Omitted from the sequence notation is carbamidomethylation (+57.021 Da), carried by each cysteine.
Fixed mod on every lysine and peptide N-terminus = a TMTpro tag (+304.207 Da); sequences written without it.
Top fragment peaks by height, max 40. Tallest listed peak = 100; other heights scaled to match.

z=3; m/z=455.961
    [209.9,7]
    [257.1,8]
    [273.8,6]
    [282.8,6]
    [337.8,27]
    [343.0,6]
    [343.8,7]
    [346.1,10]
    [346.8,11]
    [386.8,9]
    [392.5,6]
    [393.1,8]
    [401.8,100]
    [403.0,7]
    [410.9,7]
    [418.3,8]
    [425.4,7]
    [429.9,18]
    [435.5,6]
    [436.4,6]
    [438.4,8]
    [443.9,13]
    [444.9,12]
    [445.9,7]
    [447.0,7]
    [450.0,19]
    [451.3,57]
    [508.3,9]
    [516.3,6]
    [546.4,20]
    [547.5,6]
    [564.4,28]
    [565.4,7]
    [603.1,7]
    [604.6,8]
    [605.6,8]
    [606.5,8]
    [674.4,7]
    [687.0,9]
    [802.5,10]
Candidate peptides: {"LNAAQLK": "65%", "QIGAQLK": "15%", "something unlisted": "20%"}
More than one sequence is compatible with the scan.
Peak identities, assuming the first:
    [209.9,7] = ?
    [257.1,8] = ?
    [273.8,6] = ?
    [282.8,6] = y2²⁺
    [337.8,27] = b4²⁺
    [343.0,6] = ?
    [343.8,7] = ?
    [346.1,10] = ?
    [346.8,11] = y3²⁺
    [386.8,9] = ?
    [392.5,6] = ?
    [393.1,8] = ?
    [401.8,100] = b5²⁺
    [403.0,7] = ?
    [410.9,7] = ?
    [418.3,8] = b1
    [425.4,7] = ?
    [429.9,18] = ?
    [435.5,6] = ?
    [436.4,6] = ?
    [438.4,8] = ?
    [443.9,13] = ?
    [444.9,12] = ?
    [445.9,7] = ?
    [447.0,7] = ?
    [450.0,19] = ?
    [451.3,57] = y1
    [508.3,9] = ?
    [516.3,6] = ?
    [546.4,20] = y2-H2O
    [547.5,6] = ?
    [564.4,28] = y2
    [565.4,7] = y2 iso1
    [603.1,7] = ?
    [604.6,8] = ?
    [605.6,8] = ?
    [606.5,8] = ?
    [674.4,7] = ?
    [687.0,9] = ?
    [802.5,10] = b5

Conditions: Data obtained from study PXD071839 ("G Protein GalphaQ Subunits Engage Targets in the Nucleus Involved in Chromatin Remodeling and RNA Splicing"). The biological material was derived from Homo sapiens. The sample: strain: HEK293A; material: cells; extract: streptavidin pulldown of biotinylated proteins; multiplexed conditions: Galphaq(Q209L)-TurboID, Galphaq(wild type)-TurboID, TurboID-CaaX control. Protein cleavage by trypsin. Fragmentation was carried out by CID, with Orbitrap Fusion as the instrument. The fragment scans are low resolution (about ±0.5 m/z).